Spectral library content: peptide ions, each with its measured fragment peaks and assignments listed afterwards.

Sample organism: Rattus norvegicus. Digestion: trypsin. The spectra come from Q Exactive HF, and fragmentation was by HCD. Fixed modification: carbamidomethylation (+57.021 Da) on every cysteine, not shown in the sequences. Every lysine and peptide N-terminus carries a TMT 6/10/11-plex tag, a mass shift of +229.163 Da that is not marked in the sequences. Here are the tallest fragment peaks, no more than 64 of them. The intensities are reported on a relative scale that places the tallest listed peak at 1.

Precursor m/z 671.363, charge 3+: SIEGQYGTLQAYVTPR
101.072:0.45 = Q immonium
110.072:0.11
120.081:0.27
136.076:0.32 = Y immonium
143.082:0.11
159.077:0.21
166.087:0.44
172.109:0.09
175.119:0.19 = y1
187.072:0.16
200.104:0.23
217.952:0.25
217.979:0.11
230.171:0.45 = intact tag
237.124:0.23
244.094:0.08
248.182:0.11
254.114:0.08
255.146:0.08 = y2-NH3
271.140:0.10
272.172:0.11 = y2
288.203:0.55
297.120:0.12 = int EGQ-H2O
315.130:0.36 = int EGQ
329.241:0.10
343.256:0.12
361.208:0.18
373.220:0.12 = y3
376.276:0.25
393.233:0.08
400.229:0.20
418.724:0.14
454.242:0.39
472.291:0.07 = y4
473.331:0.07
480.267:0.17
553.791:0.43
559.330:0.22 = b3
566.812:0.07
570.384:0.09
593.351:0.65
604.368:0.08
635.354:0.16 = y5
660.340:0.10
676.875:0.15
693.407:0.12
706.391:0.24 = y6
721.410:1.00
744.412:0.33 = b5
834.448:0.24 = y7
836.437:0.44
907.475:0.91 = b6
927.979:0.12
943.547:0.09
1035.541:0.22
1036.531:0.10
1057.610:0.29
1065.553:0.08 = b8
1106.573:0.14
1184.638:0.10
1185.635:0.11
1186.666:0.09
1187.668:0.14
1188.649:0.13
Certainty: almost certain

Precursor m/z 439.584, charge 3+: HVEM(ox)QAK
101.071:0.03 = Q immonium
102.055:0.02 = E immonium
110.072:0.08 = H immonium
112.087:0.03
115.087:0.01
116.071:0.01
158.093:0.04
175.119:0.21
175.156:0.01
176.160:0.02
230.170:0.09 = intact tag
246.163:0.03
248.181:0.07
269.125:0.02
286.150:0.02
298.174:0.03 = b3++
304.317:0.02
322.186:0.02
328.199:0.01
339.235:0.02 = a1
340.238:0.02
358.266:0.07 = y1-H2O
361.752:0.02
367.229:0.10 = b1
368.233:0.13
371.692:0.02 = b4++
376.275:0.08 = y1
377.203:0.01
386.228:0.03
393.748:0.02
406.245:0.02
407.261:1.00
408.258:0.13
408.752:0.02
409.232:0.05
410.746:0.02
411.277:0.04
412.580:0.01
417.583:0.03
418.246:0.02
425.243:0.01
431.752:0.03
432.252:0.03
435.203:0.02
447.315:0.06 = y2
466.300:0.03 = b2
470.276:0.02
472.296:0.05
476.277:0.01
501.314:0.01
511.350:0.04
558.348:0.03 = y3-NH3
575.370:0.03 = y3
595.341:0.03 = b3
639.403:0.03
655.389:0.02
656.389:0.03
659.394:0.02
678.406:0.01
706.411:0.03
720.380:0.02
721.376:0.02
722.399:0.03 = y4
723.395:0.04
Certainty: almost certain

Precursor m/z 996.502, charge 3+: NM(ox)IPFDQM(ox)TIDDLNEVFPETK
110.726:0.04
110.782:0.04
120.081:0.03 = F immonium
217.269:0.03
217.296:0.04
230.171:0.09 = intact tag
231.080:0.03
244.093:0.09 = int DQ
343.162:0.04 = int DLN
344.147:0.02 = int IDD
352.213:0.09 = y4++
357.177:0.02 = int LNE
360.156:0.02 = int PFD
376.276:0.17 = y1
425.748:0.04 = y5++
445.194:0.03 = int TIDD
473.331:0.05
477.324:0.15 = y2
488.215:0.04 = int PFDQ
489.362:0.03
491.251:0.09 = b2
533.278:0.07
540.337:0.06 = b3-CH4SO
576.328:0.08
587.229:0.07
604.334:0.68 = b3
606.357:0.08
619.795:0.08
635.251:0.03 = int PFDQM(ox)
661.318:0.06
670.313:0.03
699.424:0.06
702.418:0.03
703.420:1.00 = y4
717.848:0.04
718.292:0.04
762.384:0.03
848.457:0.11 = b5
849.472:0.06
850.490:0.57 = y5
861.457:0.04
899.485:0.04 = b6-CH4SO
949.558:0.17 = y6
963.487:0.15 = b6
964.515:0.18
974.552:0.04
987.559:0.03
988.047:0.05
988.497:0.05
1011.465:0.03
1019.974:0.08
1078.608:0.06 = y7
1079.398:0.05
1091.545:0.10 = b7
1131.695:0.03
1174.576:0.03 = b8-CH4SO
1192.646:0.09 = y8
1238.578:0.07 = b8
1339.631:0.03 = b9
1435.641:0.04
1452.716:0.04 = b10
1459.859:0.03
1536.761:0.02
1836.007:0.02
Certainty: almost certain